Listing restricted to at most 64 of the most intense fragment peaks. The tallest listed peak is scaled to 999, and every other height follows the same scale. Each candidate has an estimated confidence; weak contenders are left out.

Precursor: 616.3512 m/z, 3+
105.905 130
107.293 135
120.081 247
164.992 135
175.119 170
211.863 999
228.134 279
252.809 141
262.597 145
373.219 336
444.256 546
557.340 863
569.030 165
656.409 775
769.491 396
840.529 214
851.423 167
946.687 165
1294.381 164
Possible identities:
1. DLSKIVVAKGPGSYTGVR [0.60]
2. another sequence or form [0.40]
Peaks accounted for: y1 = 175.119, b5 = 557.340, b6 = 656.409

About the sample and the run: Species of origin: Bacillus subtilis subsp. subtilis str. 168. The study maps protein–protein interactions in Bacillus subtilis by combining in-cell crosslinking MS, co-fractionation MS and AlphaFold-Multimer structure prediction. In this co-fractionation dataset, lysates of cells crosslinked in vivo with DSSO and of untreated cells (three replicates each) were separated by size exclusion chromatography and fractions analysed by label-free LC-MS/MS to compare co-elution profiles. Recorded for this sample: strain: 168. Protease for the digest: trypsin. Acquisition was done on Q Exactive.